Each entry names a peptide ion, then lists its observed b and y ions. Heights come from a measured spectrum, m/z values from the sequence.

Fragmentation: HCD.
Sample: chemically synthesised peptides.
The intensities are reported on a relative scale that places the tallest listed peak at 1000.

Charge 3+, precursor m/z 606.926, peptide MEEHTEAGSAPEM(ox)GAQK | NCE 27
147.113:30 (y1);
261.090:25 (b2);
275.171:11 (y2);
379.145:17 (b6++);
388.684:1000 (y7++);
403.230:38 (y4);
414.663:34 (b7++);
424.203:122 (y8++);
443.174:23 (b8++);
486.690:91 (b9++);
522.209:29 (b10++);
527.192:16 (b4);
550.265:66 (y5);
628.240:31 (b5);
679.308:79 (y6);
757.282:66 (b6);
776.361:848 (y7);
828.319:69 (b7);
844.365:21 (y16++);
847.398:42 (y8);
885.341:86 (b8);
934.430:16 (y9);
972.373:156 (b9);
991.451:22 (y10);
1043.410:128 (b10)

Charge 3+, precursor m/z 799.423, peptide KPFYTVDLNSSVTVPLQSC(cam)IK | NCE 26
147.113:86 (y1);
260.197:35 (y2);
423.231:141 (y7++);
472.765:33 (y8++);
507.260:47 (y4);
536.287:38 (b4);
539.782:36 (b9++);
583.298:57 (b10++);
726.872:65 (b13++);
776.406:38 (b14++);
845.455:1000 (y7);
851.430:45 (b7);
944.523:59 (y8);
964.514:53 (b8);
1045.571:234 (y9);
1165.589:67 (b10);
1252.621:67 (b11);
1351.689:40 (b12)

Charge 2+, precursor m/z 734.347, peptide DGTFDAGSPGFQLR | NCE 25
173.056:11 (b2);
175.119:43 (y1);
274.103:210 (b3);
288.203:57 (y2);
402.722:3 (y7++);
416.262:71 (y3);
421.172:42 (b4);
431.233:3 (y8++);
466.751:9 (y9++);
524.265:4 (y10++);
536.199:103 (b5);
563.330:21 (y4);
597.799:67 (y11++);
607.236:103 (b6);
620.352:43 (y5);
648.323:10 (y12++);
664.257:53 (b7);
717.404:1000 (y6);
751.289:173 (b8);
804.436:213 (y7);
848.342:3 (b9);
861.458:650 (y8);
905.364:4 (b10);
932.495:335 (y9);
1047.522:380 (y10);
1052.432:13 (b11);
1180.491:7 (b12);
1194.590:102 (y11);
1293.575:9 (b13)

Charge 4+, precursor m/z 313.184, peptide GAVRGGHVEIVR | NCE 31
129.066:99 (b2);
175.119:914 (y1);
274.187:214 (y2);
341.533:29 (y9+++);
374.556:283 (y10+++);
376.724:36 (y6++);
387.271:496 (y3);
398.235:81 (y11+++);
441.257:39 (b5);
516.314:1000 (y4);
538.304:174 (b11++);
615.382:354 (y5)